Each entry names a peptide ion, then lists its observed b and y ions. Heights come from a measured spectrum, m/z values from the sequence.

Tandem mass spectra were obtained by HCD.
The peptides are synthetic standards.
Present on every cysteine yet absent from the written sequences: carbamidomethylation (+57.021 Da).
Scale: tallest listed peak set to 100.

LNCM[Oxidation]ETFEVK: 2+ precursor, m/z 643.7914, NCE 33
m=246.181 h=100 (y2);
m=147.113 h=74 (y1);
m=752.383 h=66 (y6);
m=530.228 h=65 (y8²⁺);
m=228.134 h=65 (b2);
m=623.340 h=57 (y5);
m=1059.448 h=57 (y8);
m=522.292 h=42 (y4);
m=899.418 h=41 (y7);
m=375.224 h=27 (y3);
m=388.165 h=21 (b3);
m=1173.491 h=16 (y9);
m=587.249 h=12 (y9²⁺)

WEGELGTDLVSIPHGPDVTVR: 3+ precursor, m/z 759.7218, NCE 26
m=977.516 h=100 (y9);
m=981.518 h=84 (y19²⁺);
m=831.944 h=72 (y16²⁺);
m=888.486 h=42 (y17²⁺);
m=316.129 h=40 (b2);
m=1046.039 h=27 (y20²⁺);
m=489.262 h=25 (y9²⁺);
m=1177.632 h=18 (y11);
m=743.405 h=15 (y7);
m=695.396 h=14 (y13²⁺);
m=752.910 h=13 (y14²⁺);
m=803.433 h=13 (y15²⁺);
m=589.320 h=12 (y11²⁺);
m=589.330 h=12 (y5);
m=502.193 h=12 (b4);
m=638.854 h=11 (y12²⁺);
m=953.007 h=11 (y18²⁺);
m=686.383 h=11 (y6);
m=1090.600 h=8 (y10);
m=474.303 h=7 (y4);
m=615.277 h=6 (b5);
m=373.151 h=5 (b3);
m=175.119 h=4 (y1);
m=880.464 h=3 (y8);
m=1276.701 h=3 (y12);
m=440.735 h=3 (y8²⁺)

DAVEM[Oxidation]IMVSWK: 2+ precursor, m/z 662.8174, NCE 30
m=1039.495 h=100 (y8);
m=187.071 h=92 (b2);
m=910.453 h=67 (y7);
m=420.224 h=55 (y3);
m=286.140 h=48 (b3);
m=147.113 h=32 (y1);
m=519.293 h=23 (y4);
m=650.333 h=22 (y5);
m=763.417 h=22 (y6);
m=333.192 h=21 (y2);
m=415.182 h=17 (b4);
m=1138.563 h=13 (y9);
m=562.218 h=6 (b5);
m=569.785 h=5 (y9²⁺);
m=455.730 h=4 (y7²⁺);
m=806.342 h=4 (b7)

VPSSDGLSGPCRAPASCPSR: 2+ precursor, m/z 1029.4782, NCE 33
m=786.872 h=100 (y15²⁺);
m=931.418 h=7 (y18²⁺);
m=845.393 h=6 (y8);
m=774.356 h=6 (y7);
m=844.386 h=4 (y16²⁺);
m=359.204 h=4 (y3);
m=1213.563 h=4 (b12);
m=979.944 h=3 (y19²⁺);
m=175.119 h=2 (y1);
m=519.234 h=2 (y4);
m=658.303 h=1 (y12²⁺);
m=629.793 h=1 (y11²⁺);
m=656.325 h=1 (b7)

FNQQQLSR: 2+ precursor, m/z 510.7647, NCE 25
m=759.411 h=100 (y6);
m=631.352 h=71 (y5);
m=262.151 h=67 (y2);
m=503.294 h=61 (y4);
m=262.119 h=61 (b2);
m=375.235 h=45 (y3);
m=437.230 h=40 (y7²⁺);
m=380.209 h=35 (y6²⁺);
m=390.177 h=22 (b3);
m=873.454 h=21 (y7);
m=175.119 h=16 (y1);
m=518.236 h=9 (b4);
m=646.294 h=5 (b5)

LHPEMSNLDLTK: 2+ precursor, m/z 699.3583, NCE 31
m=251.150 h=100 (b2);
m=1147.566 h=65 (y10);
m=574.287 h=9 (y10²⁺);
m=921.471 h=7 (y8);
m=642.816 h=6 (y11²⁺);
m=248.160 h=6 (y2);
m=790.430 h=5 (y7);
m=476.271 h=4 (y4);
m=361.245 h=4 (y3);
m=1050.514 h=4 (y9);
m=147.113 h=3 (y1);
m=589.356 h=3 (y5);
m=703.398 h=2 (y6);
m=1037.472 h=2 (b9);
m=809.361 h=1 (b7);
m=348.203 h=1 (b3);
m=477.246 h=1 (b4);
m=1150.556 h=1 (b10);
m=626.306 h=1 (b11²⁺);
m=519.240 h=1 (b9²⁺);
m=608.286 h=1 (b5);
m=461.726 h=1 (b8²⁺);
m=1251.604 h=1 (b11);
m=695.318 h=1 (b6)

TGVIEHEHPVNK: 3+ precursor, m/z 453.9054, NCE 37
m=261.156 h=100 (y2);
m=457.277 h=91 (y4);
m=159.076 h=62 (b2);
m=131.081 h=42 (y2²⁺);
m=430.722 h=32 (y7²⁺);
m=147.113 h=26 (y1);
m=594.336 h=21 (y5);
m=860.437 h=19 (y7);
m=360.224 h=18 (y3);
m=258.145 h=18 (b3);
m=551.786 h=16 (y9²⁺);
m=723.378 h=16 (y6);
m=495.244 h=11 (y8²⁺);
m=989.480 h=11 (y8);
m=229.142 h=7 (y4²⁺);
m=637.330 h=6 (b6);
m=601.320 h=5 (y10²⁺);
m=629.831 h=4 (y11²⁺);
m=1102.564 h=3 (y9);
m=766.373 h=3 (b7);
m=903.432 h=2 (b8);
m=371.229 h=2 (b4);
m=500.746 h=1 (b9²⁺);
m=452.220 h=1 (b8²⁺);
m=297.672 h=1 (y5²⁺)

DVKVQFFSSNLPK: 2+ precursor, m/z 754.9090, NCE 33
m=244.166 h=100 (y2);
m=147.113 h=50 (y1);
m=939.493 h=42 (y8);
m=1067.552 h=38 (y9);
m=442.266 h=38 (b4);
m=647.861 h=33 (y11²⁺);
m=792.425 h=28 (y7);
m=1166.620 h=27 (y10);
m=645.357 h=15 (y6);
m=343.198 h=15 (b3);
m=697.396 h=13 (y12²⁺);
m=215.103 h=9 (b2)

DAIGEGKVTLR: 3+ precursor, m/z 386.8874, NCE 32
m=488.319 h=100 (y4);
m=175.119 h=77 (y1);
m=430.253 h=66 (y8²⁺);
m=389.251 h=62 (y3);
m=673.436 h=60 (y6);
m=187.071 h=52 (b2);
m=337.221 h=44 (y6²⁺);
m=859.500 h=26 (y8);
m=486.795 h=25 (y9²⁺);
m=288.203 h=21 (y2);
m=616.414 h=13 (y5);
m=802.478 h=9 (y7);
m=401.743 h=8 (y7²⁺);
m=308.711 h=7 (y5²⁺);
m=300.155 h=4 (b3);
m=522.314 h=4 (y10²⁺)

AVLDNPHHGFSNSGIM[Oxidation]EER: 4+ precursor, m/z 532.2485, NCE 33
m=580.240 h=100 (y4);
m=171.113 h=42 (b2);
m=433.204 h=40 (y3);
m=750.345 h=19 (y6);
m=175.119 h=19 (y1);
m=304.162 h=15 (y2);
m=717.331 h=15 (b14²⁺);
m=693.324 h=12 (y5);
m=290.623 h=11 (y4²⁺);
m=347.165 h=9 (y5²⁺);
m=837.377 h=8 (y7);
m=645.305 h=8 (b12²⁺);
m=807.360 h=7 (y14²⁺);
m=688.821 h=7 (b13²⁺);
m=419.192 h=6 (y7²⁺);
m=690.304 h=5 (y12²⁺);
m=284.197 h=5 (b3);
m=758.833 h=3 (y13²⁺);
m=864.381 h=2 (y15²⁺);
m=1088.527 h=2 (b10);
m=399.224 h=2 (b4);
m=544.767 h=2 (b10²⁺)

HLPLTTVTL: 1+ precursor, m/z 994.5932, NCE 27
m=744.450 h=100 (y7);
m=762.451 h=35 (b7);
m=251.150 h=16 (b2);
m=461.287 h=9 (b4);
m=562.335 h=8 (b5);
m=663.382 h=8 (b6);
m=857.534 h=7 (y8);
m=534.313 h=2 (y5)

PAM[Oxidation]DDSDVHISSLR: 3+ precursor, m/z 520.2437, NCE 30
m=575.351 h=100 (y5);
m=462.267 h=90 (y4);
m=406.243 h=86 (y7²⁺);
m=356.709 h=73 (y6²⁺);
m=731.336 h=55 (y13²⁺);
m=695.817 h=49 (y12²⁺);
m=169.097 h=44 (b2);
m=748.245 h=40 (b7);
m=492.690 h=40 (b9²⁺);
m=712.410 h=39 (y6);
m=622.299 h=30 (y11²⁺);
m=175.119 h=24 (y1);
m=564.786 h=21 (y10²⁺);
m=507.272 h=20 (y9²⁺);
m=847.314 h=16 (b8);
m=316.133 h=14 (b3);
m=375.235 h=11 (y3);
m=546.186 h=11 (b5);
m=288.203 h=11 (y2);
m=431.159 h=9 (b4);
m=811.478 h=8 (y7);
m=463.756 h=7 (y8²⁺);
m=549.232 h=7 (b10²⁺);
m=1013.537 h=7 (y9);
m=1243.591 h=6 (y11)

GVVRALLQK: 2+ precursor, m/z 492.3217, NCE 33
m=709.472 h=100 (b7);
m=147.113 h=66 (y1);
m=596.388 h=56 (b6);
m=837.531 h=51 (b8);
m=256.166 h=38 (b3);
m=275.171 h=11 (y2);
m=572.377 h=10 (y5);
m=483.304 h=9 (b5);
m=412.267 h=8 (b4);
m=827.546 h=8 (y7);
m=157.097 h=7 (b2);
m=388.255 h=7 (y3);
m=242.156 h=7 (b5²⁺);
m=298.698 h=5 (b6²⁺);
m=355.240 h=3 (b7²⁺);
m=501.340 h=3 (y4)